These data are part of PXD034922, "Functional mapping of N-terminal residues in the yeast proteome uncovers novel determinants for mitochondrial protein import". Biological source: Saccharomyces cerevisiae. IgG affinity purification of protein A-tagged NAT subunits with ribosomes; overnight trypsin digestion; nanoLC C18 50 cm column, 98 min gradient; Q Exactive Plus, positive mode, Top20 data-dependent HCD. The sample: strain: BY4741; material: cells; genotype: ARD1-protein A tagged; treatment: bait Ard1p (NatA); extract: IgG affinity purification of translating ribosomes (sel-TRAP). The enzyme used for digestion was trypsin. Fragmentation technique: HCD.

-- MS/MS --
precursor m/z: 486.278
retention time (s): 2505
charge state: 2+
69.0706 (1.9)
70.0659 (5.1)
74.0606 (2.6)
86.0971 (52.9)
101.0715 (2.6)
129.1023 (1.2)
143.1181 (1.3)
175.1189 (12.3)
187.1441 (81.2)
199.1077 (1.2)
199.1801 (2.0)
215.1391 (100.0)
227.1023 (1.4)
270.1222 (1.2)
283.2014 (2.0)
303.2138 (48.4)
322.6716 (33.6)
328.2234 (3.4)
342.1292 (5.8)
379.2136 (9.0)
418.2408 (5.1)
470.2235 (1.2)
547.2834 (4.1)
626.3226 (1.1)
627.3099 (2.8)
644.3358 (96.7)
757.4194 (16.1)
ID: TLIPEDKR (secure)
Modified residues: none; Formula: C42H74N12O14; Monoisotopic mass: 970.5447 Da; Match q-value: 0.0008; Protein: Large ribosomal subunit protein uL15 (RPL28, P02406); Location: 80-87; Organism: Saccharomyces cerevisiae; Measured neutral mass: 970.541 Da; Termini: one end was not made by the enzyme; Residues whose order the peaks leave open: T1-L2
Labelled peaks:
| m/z | ion |
|---|---|
| 70.0659 | immonium P |
| 74.0606 | a1 |
| 86.0971 | immonium L/I |
| 175.1189 | y1 |
| 187.1441 | a2 |
| 199.1077 | int(PE-CO) |
| 215.1391 | b2 |
| 227.1023 | int(PE) |
| 303.2138 | y2 |
| 322.6716 | y5²⁺ |
| 328.2234 | b3 |
| 342.1292 | int(PED) |
| 379.2136 | y6²⁺ |
| 418.2408 | y3 |
| 470.2235 | int(PEDK) |
| 547.2834 | y4 |
| 626.3226 | y5-H2O |
| 627.3099 | y5-NH3 |
| 644.3358 | y5 |
| 757.4194 | y6 |